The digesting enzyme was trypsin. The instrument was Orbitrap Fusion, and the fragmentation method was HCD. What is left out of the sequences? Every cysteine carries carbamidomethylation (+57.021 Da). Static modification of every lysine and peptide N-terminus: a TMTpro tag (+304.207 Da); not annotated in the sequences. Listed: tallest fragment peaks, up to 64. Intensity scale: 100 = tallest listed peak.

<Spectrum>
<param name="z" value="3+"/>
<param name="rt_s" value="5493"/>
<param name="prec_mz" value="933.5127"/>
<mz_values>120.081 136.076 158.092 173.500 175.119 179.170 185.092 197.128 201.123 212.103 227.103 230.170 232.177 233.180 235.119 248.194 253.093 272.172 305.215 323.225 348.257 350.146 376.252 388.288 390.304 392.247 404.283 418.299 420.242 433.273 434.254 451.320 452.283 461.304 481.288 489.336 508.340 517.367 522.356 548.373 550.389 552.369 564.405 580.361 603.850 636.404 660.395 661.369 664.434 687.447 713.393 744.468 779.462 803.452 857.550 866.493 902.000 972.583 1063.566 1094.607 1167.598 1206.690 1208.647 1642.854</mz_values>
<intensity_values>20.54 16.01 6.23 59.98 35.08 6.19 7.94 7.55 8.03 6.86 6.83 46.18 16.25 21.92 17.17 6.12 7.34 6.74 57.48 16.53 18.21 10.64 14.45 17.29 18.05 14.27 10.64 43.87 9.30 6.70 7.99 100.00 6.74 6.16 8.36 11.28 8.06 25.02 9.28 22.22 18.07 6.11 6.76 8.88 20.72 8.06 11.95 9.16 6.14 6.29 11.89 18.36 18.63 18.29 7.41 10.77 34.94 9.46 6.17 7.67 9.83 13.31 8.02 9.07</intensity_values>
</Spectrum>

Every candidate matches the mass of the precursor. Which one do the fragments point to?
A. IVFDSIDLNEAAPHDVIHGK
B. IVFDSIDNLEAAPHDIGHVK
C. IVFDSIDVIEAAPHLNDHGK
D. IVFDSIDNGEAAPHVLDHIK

IVFDSIDNLEAAPHDIGHVK, labeled B. Matched fragment ions of the b and y series: 12 for A, 15 for B, 9 for C and 9 for D.

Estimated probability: 0.99
Matched peaks: [(120.081, "imm F"), (305.215, "whole tag"), (350.146, "int. PHD"), (390.304, "a1"), (418.299, "b1"), (451.320, "y1"), (517.367, "b2"), (550.389, "y2"), (603.850, "y8²⁺"), (664.434, "b3"), (687.447, "y3"), (744.468, "y4"), (779.462, "b4"), (857.550, "y5"), (866.493, "b5"), (972.583, "y6"), (1094.607, "b7"), (1206.690, "y8"), (1208.647, "b8")]